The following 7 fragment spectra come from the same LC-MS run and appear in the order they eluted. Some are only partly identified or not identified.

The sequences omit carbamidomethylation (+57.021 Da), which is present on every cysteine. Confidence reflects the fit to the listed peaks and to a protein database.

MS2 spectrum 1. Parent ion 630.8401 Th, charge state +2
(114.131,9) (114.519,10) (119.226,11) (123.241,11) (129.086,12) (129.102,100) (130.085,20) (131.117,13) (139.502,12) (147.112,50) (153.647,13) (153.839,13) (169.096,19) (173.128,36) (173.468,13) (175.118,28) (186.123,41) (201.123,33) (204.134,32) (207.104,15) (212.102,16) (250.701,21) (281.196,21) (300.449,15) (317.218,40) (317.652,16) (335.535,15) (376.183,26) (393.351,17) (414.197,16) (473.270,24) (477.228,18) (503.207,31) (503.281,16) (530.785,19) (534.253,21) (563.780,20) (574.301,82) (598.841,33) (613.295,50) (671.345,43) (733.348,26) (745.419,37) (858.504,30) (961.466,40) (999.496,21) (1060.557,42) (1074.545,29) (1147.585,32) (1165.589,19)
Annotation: 129.10 -> y(1)-H2O, 130.09 -> y(1)-NH3, 147.11 -> y(1), 173.13 -> a(2), 186.12 -> y(2)-H2O, 201.12 -> b(2), 204.13 -> y(2), 317.22 -> y(3), 473.27 -> y(9)²⁺, 503.28 -> y(5), 530.79 -> y(10)²⁺, 574.30 -> y(11)²⁺, 745.42 -> y(7), 858.50 -> y(8), 1060.56 -> y(10), 1147.59 -> y(11)
Sequence: ISDSLNKADLGK
Confidence: 99%
Mods: none; Protein: Mammalian cell entry related domain protein (Fjoh_4584, A5FB31); Protein's organism: Flavobacterium johnsoniae

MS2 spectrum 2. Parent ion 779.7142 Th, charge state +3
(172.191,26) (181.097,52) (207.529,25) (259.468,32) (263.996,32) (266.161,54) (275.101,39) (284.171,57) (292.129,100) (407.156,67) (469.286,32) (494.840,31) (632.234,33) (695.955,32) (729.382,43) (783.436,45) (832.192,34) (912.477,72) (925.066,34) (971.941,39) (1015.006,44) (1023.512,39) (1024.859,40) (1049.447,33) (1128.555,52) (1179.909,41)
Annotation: 266.16 -> y(2)-H2O, 275.10 -> b(2)-NH3, 284.17 -> y(2), 292.13 -> b(2), 407.16 -> b(3), 783.44 -> y(7), 912.48 -> y(8), 1015.01 -> y(18)-NH3²⁺, 1023.51 -> y(18)²⁺, 1128.56 -> y(10)
Sequence: YQDVKKEGFNSEEASEVIHK
Confidence: 90%
Mods: none; Protein: MotA/TolQ/ExbB proton channel (Fjoh_0493, A5FMP4); Protein's organism: Flavobacterium johnsoniae

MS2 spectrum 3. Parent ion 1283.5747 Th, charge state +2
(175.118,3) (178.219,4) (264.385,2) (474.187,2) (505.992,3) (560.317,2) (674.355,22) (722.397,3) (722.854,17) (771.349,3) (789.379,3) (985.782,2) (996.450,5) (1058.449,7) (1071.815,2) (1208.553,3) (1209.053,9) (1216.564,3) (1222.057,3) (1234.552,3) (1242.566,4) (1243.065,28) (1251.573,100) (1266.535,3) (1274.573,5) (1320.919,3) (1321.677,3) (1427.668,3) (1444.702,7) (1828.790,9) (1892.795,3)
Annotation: 175.12 -> y(1), 560.32 -> y(5), 674.36 -> y(6), 722.85 -> y(13)²⁺, 789.38 -> y(7), 996.45 -> y(18)²⁺, 1058.45 -> b(10)-CH4SO, 1251.57 -> precursor-CH4SO²⁺, 1274.57 -> precursor-H2O²⁺, 1427.67 -> y(13)-NH3, 1444.70 -> y(13), 1828.79 -> b(17)-CH4SO, 1892.80 -> b(17)
Sequence: IGQM(ox)ENNFGDAHFRGSDNGNTIR
Confidence: 90%
Mods: oxidation on M4; Protein: Porin (Fjoh_1779, A5FJ03); Protein's organism: Flavobacterium johnsoniae

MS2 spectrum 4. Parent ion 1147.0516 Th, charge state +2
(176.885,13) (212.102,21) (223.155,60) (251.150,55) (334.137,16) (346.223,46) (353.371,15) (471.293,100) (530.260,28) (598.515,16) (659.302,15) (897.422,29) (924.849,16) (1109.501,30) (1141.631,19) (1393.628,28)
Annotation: 223.16 -> a(2), 251.15 -> b(2), 346.22 -> b(3)-H2O, 897.42 -> y(7), 1109.50 -> y(9)
Sequence: HILNTSGISNFPDAQYNM(ox)VR
Confidence: 60%

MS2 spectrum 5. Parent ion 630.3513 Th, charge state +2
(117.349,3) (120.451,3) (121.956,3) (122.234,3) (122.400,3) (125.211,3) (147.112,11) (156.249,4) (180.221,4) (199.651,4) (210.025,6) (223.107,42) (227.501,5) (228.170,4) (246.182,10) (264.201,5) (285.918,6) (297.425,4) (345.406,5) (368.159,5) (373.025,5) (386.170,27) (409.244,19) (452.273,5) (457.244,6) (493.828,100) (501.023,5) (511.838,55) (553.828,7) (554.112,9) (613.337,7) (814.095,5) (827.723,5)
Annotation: none made
Sequence: unassigned

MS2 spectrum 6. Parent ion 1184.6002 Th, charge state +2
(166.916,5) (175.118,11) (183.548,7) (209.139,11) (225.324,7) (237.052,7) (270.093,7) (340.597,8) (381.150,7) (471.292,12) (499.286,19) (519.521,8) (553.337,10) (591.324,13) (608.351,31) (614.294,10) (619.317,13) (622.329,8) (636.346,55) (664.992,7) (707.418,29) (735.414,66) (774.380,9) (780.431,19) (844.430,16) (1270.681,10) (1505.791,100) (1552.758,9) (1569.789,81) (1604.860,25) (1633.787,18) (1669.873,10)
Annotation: 175.12 -> y(1), 471.29 -> a(5), 499.29 -> b(5), 608.35 -> a(6), 619.32 -> b(6)-NH3, 636.35 -> b(6), 707.42 -> a(7), 735.41 -> b(7), 844.43 -> y(8)-CH4SO, 1270.68 -> y(12)-CH4SO, 1569.79 -> y(15)-CH4SO, 1633.79 -> y(15)
Sequence: GITNLHVPSDVIVDASM(ox)PAM(ox)IR
Confidence: 60%

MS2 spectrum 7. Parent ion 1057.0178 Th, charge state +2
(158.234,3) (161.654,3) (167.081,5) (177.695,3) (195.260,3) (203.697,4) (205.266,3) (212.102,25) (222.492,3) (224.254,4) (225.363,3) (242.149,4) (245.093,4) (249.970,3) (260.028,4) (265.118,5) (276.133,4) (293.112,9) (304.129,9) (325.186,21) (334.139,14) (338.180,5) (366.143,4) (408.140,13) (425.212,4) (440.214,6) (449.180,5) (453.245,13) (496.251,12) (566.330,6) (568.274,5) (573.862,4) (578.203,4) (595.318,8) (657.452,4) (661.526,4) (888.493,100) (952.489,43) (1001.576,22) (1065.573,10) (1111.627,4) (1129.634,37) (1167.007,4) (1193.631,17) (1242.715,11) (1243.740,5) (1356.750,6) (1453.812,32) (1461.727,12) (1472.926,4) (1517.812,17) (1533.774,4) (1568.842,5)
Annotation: 325.19 -> internal-PNI, 334.14 -> b(3)-H2O, 338.18 -> y(2), 408.14 -> internal-YED, 425.21 -> y(3), 440.21 -> internal-DPNI, 453.25 -> internal-PNIQ, 496.25 -> y(4), 566.33 -> internal-PNIQI, 578.20 -> b(5)-H2O, 595.32 -> y(5), 888.49 -> y(8)-CH4SO, 952.49 -> y(8), 1001.58 -> y(9)-CH4SO, 1065.57 -> y(9), 1129.63 -> y(10)-CH4SO, 1193.63 -> y(10), 1242.72 -> y(11)-CH4SO, 1453.81 -> y(13)-CH4SO, 1517.81 -> y(13), 1568.84 -> y(14)-CH4SO
Sequence: STYEDPNIQIPM(ox)IVASYR
Confidence: 90%
Mods: oxidation on M12; Protein: Peptidase subfamily M16B-like protein (Fjoh_1544, A5FJP4); Protein's organism: Flavobacterium johnsoniae

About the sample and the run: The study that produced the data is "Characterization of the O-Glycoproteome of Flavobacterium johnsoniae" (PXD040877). Sample: Flavobacterium johnsoniae UW101. The study characterises the O-glycoproteome of the gliding Bacteroidota bacterium Flavobacterium johnsoniae, identifying glycosylation sites and the major glycan structure. Cells were fractionated into membrane (cell envelope), soluble and culture fluid fractions. Each fraction was separated by SDS-PAGE into 12 bands and analysed. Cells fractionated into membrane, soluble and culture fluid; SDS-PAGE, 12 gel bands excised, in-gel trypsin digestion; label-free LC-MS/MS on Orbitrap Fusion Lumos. Conditions of this sample: strain: UW101; extract: SDS-PAGE gel bands, trypsin digest. The digest was prepared with trypsin. What were the spectra measured on? Orbitrap Fusion Lumos.